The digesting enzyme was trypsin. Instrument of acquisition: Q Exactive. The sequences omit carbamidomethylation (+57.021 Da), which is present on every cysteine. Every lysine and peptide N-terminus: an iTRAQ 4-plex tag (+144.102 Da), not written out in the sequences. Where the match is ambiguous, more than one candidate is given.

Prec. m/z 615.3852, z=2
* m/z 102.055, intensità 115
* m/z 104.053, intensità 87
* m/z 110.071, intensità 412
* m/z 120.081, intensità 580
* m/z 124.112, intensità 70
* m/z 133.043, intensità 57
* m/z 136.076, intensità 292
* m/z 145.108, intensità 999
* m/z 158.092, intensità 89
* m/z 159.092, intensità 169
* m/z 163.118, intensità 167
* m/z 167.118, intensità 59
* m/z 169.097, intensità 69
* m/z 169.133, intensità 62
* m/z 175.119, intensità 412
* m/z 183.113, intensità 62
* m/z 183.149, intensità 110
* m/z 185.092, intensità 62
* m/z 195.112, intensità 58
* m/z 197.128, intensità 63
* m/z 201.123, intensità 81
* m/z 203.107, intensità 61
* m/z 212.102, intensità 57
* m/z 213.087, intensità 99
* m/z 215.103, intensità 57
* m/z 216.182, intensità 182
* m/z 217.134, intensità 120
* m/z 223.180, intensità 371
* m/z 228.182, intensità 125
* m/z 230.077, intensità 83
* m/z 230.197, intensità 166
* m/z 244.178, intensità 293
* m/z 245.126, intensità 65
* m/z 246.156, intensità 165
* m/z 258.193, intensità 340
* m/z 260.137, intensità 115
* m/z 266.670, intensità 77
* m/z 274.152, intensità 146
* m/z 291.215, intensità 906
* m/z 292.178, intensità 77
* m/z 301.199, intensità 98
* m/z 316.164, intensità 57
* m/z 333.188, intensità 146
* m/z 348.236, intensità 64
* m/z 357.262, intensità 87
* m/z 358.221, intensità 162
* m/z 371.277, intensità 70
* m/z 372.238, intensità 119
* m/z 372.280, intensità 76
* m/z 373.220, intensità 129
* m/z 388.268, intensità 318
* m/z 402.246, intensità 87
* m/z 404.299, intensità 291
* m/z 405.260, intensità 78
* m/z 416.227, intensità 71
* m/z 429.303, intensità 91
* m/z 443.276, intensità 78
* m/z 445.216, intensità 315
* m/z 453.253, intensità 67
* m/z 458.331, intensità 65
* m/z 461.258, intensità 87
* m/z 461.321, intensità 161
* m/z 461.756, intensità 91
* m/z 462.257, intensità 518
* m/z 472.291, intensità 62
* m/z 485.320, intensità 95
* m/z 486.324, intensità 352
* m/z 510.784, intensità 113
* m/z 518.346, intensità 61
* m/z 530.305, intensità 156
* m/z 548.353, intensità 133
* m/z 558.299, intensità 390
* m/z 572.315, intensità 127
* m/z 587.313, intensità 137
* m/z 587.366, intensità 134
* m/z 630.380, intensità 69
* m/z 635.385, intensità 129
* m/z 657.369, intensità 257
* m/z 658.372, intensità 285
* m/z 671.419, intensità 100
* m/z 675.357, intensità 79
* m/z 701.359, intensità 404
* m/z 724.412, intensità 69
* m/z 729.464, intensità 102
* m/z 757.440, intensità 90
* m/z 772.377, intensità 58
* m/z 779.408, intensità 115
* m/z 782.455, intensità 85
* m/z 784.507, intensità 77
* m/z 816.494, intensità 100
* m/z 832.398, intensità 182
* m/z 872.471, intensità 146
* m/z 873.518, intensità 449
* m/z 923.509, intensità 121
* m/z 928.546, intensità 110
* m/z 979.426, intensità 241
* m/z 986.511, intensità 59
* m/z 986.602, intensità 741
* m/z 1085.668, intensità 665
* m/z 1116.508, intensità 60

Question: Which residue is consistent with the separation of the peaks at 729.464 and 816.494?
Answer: That is a gap of 87.030, so it matches serine (S) (residue mass 87.032).

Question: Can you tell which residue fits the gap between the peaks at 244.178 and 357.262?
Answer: Subtraction gives 113.084, which matches the residue mass of leucine or isoleucine (L/I) (113.084).

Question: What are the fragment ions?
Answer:
mz,ion
175.119,y1
333.188,y3
729.464,y7
816.494,y8
873.518,y9
986.602,y10
244.178,b1
357.262,b2
671.419,b6
784.507,b7
158.092,y1-NH3
245.126,y2-NH3
316.164,y3-NH3
216.182,a1
145.108,whole tag

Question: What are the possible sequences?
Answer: VLGSGLLLASR (99%)

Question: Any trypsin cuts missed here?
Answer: Zero.

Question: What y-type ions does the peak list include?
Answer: y1, y3, y7, y8, y9 and y10.

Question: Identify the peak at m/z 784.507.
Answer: It is b7 at m/z 784.507: the first 7 residues (VLGSGLL), charge 1+.